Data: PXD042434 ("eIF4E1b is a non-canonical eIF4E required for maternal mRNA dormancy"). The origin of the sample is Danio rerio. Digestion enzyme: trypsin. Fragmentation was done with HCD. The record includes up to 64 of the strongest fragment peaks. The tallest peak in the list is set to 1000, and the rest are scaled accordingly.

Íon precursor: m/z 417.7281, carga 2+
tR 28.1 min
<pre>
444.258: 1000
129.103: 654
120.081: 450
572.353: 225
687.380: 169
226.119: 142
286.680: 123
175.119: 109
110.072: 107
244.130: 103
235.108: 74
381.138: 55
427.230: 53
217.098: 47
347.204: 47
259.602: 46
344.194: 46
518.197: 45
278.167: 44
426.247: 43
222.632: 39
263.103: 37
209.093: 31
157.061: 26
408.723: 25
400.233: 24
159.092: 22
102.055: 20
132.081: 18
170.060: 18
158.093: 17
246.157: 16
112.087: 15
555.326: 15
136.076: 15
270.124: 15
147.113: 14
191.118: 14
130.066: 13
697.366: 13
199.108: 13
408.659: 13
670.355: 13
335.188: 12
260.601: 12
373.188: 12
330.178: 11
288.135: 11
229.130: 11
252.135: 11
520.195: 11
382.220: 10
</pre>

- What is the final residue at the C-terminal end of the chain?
  Arginine, i.e. R.

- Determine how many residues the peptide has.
  Number of residues: 7.

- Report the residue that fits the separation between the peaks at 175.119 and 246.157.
  The spacing comes out at 71.038. That corresponds to alanine (A), residue mass 71.037.

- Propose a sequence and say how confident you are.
  FDKPTAR
Estimated confidence: 0.99
Also possible: none

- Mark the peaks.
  [(112.087, "immonium R-NH3"), (120.081, "immonium F"), (158.093, "y1-NH3"), (175.119, "y1"), (199.108, "PT internal"), (222.632, "y4++"), (229.130, "y2-NH3"), (235.108, "a2"), (244.130, "DK internal"), (246.157, "y2"), (263.103, "b2"), (278.167, "y5-NH3++"), (286.680, "y5++"), (330.178, "y3-NH3"), (335.188, "y6-H2O++"), (344.194, "y6++"), (347.204, "y3"), (373.188, "b3-H2O"), (408.723, "prec-H2O++"), (426.247, "y4-H2O"), (427.230, "y4-NH3"), (444.258, "y4"), (555.326, "y5-NH3"), (572.353, "y5"), (670.355, "y6-NH3"), (687.380, "y6")]